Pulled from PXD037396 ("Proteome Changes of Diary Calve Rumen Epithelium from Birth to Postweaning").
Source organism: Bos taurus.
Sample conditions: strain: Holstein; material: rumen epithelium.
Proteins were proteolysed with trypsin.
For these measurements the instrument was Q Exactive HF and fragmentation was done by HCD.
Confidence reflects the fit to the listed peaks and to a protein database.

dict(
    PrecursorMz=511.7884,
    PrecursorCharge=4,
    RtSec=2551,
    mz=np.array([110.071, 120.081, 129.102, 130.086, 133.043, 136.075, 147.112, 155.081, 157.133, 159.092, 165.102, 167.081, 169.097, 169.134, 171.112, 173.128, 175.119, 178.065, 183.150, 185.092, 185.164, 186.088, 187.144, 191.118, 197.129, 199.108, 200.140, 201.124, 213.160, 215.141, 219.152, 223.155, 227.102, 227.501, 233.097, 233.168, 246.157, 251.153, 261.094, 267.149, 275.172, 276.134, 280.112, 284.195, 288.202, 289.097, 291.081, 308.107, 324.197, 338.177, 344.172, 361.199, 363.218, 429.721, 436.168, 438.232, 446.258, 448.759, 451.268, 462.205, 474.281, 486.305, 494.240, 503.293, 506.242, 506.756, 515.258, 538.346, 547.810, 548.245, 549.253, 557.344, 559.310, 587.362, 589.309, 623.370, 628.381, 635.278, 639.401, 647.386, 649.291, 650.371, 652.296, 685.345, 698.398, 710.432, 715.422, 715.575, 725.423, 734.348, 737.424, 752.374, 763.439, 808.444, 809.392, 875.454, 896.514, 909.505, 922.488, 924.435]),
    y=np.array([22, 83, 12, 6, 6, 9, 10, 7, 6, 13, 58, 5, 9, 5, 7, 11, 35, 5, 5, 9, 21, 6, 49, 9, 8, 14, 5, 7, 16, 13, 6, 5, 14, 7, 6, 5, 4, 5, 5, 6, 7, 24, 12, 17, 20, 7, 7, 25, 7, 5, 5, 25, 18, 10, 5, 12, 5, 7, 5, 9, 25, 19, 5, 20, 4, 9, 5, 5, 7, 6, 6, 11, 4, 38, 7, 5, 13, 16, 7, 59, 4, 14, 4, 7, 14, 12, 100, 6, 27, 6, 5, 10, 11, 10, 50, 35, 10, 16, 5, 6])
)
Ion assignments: 175.119 -> y1 +R, 288.202 -> y2 +L, 538.346 -> y4 +HI, 639.401 -> y5 +T, 710.432 -> y6 +A, 896.514 -> y7 +W, 448.759 -> y7 2+, 547.810 -> y9 2+ +PT, 446.258 -> y11 3+ +EL, 201.124 -> b2 +VT, 338.177 -> b3 +H, 451.268 -> b4 +L, 173.128 -> a2, 110.071 -> immonium H, 159.092 -> immonium W
First choice: VTHLKEELPTWATHILR [very likely]
Calculated mass: 2043.1265 Da
Precursor error: -1.0 ppm
Share of listed intensity explained: 12%
Source protein: Prominin 2 (PROM2, E1BM92)
Protein positions: 707-723
Protein's organism: Bos taurus
Residues the ladder does not order: V1-T2, K5-E6, E7-L8, P9-T10, H14-I15